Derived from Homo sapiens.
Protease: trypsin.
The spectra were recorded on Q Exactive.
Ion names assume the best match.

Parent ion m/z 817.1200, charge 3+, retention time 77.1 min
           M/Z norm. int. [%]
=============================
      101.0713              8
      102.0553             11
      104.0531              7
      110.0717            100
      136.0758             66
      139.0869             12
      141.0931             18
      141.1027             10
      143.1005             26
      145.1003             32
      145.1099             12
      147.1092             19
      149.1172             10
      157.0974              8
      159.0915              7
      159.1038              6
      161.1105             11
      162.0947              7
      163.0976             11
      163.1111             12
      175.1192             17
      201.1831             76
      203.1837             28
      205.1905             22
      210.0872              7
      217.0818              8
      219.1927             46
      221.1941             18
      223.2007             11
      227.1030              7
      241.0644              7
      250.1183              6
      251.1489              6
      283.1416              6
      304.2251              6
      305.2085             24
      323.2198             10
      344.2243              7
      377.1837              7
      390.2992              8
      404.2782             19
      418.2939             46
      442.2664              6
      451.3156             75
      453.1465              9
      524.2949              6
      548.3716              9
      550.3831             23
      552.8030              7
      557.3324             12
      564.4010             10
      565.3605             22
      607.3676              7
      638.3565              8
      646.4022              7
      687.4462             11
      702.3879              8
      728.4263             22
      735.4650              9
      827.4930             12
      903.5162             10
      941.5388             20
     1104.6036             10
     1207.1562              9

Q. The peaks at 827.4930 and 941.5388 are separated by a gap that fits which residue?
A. That is a gap of 114.0458, so it matches asparagine (N) (residue mass 114.0429).

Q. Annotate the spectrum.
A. {"102.0553": "E immonium", "110.0717": "H immonium", "136.0758": "Y immonium", "305.2085": "tag ion", "344.2243": "y3++", "390.2992": "a1", "418.2939": "b1", "451.3156": "y1", "550.3831": "y2", "565.3605": "b2", "687.4462": "y3", "728.4263": "b3", "827.4930": "b4", "903.5162": "y5", "941.5388": "b5", "1104.6036": "b6"}

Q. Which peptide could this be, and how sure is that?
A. {"[iTRAQ8plex]-IFYVNYLSELSEHVK[iTRAQ8plex]": "99%"}

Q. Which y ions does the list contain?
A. y1, y2, y3 and y5.

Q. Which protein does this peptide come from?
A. Rho GTPase-activating protein 1 (ARHGAP1, Q07960), residues 186 to 200.

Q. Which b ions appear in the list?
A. b1, b2, b3, b4, b5 and b6.